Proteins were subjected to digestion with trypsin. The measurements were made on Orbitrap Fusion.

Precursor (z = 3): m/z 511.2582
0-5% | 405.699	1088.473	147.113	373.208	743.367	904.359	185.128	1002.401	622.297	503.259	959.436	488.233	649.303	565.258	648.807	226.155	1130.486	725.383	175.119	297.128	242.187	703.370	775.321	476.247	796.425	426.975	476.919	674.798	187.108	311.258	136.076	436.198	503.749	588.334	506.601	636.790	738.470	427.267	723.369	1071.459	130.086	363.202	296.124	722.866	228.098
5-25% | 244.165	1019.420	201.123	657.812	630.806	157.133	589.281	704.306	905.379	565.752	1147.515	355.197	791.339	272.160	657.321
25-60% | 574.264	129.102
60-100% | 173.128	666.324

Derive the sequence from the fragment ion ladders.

The precursor, m/z 511.2582 with charge state 3+, has neutral mass 1530.753 Da.

y series, read from the C-terminus, beginning at water plus a proton (19.018):
y1 147.113: +128.095 = K
y2 244.165: +97.052 = P
y3 373.208: +129.043 = E
y4 488.233: +115.025 = D
y5 589.281: +101.048 = T
y6 704.306: +115.025 = D
y7 791.339: +87.033 = S
y8 905.379: +114.040 = N
y9 1019.420: +114.041 = N
y10 1147.515: +128.095 = K
What is left from the last y ion to MH+: 384.25 = an unresolved gap

Reading from the N-terminal end, the b series starts at a proton (1.007):
b2 201.123: +200.116 = a gap that may be L/I + S, or T + V (this step gives no order)
b3 272.160: +71.037 = A

b 272.160 plus y 1147.515 differs from the neutral mass plus two protons by 113.09 = L/I

What the steps support is <gap 200.116>ALKNNSDTDEPK; they leave the rest open. Leu and Ile weigh the same, so both are written L.

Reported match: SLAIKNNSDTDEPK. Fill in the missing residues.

SL weighs 200.116, for the gap of 200.116.
Total: 1530.753 Da calculated, 1530.753 Da from the precursor.

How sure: 0.99
Matched peaks: y1 147.113 | y2 244.165 | y3 373.208 | y3^2+ 187.108 | y4 488.233 | y5 589.281 | y6 704.306 | y7 791.339 | y8 905.379 | y9 1019.420 | y10 1147.515 | y10^2+ 574.264 | y11^2+ 630.806 | y12^2+ 666.324 | y13^2+ 722.866 | b2 201.123 | b3 272.160 | y1-18 129.102 | y1-17 130.086 | y2-18 226.155 | y3-18 355.197 | y9-17 1002.401 | y10-17 1130.486 | y10-18^2+ 565.258 | y10-17^2+ 565.752 | y11-17^2+ 622.297 | y12-18^2+ 657.321 | y12-17^2+ 657.812 | a2 173.128 | internal LA-28 157.133 | internal LA 185.128 | internal IK 242.187 | internal AIKN 427.267 | y13^2+ 13C 723.369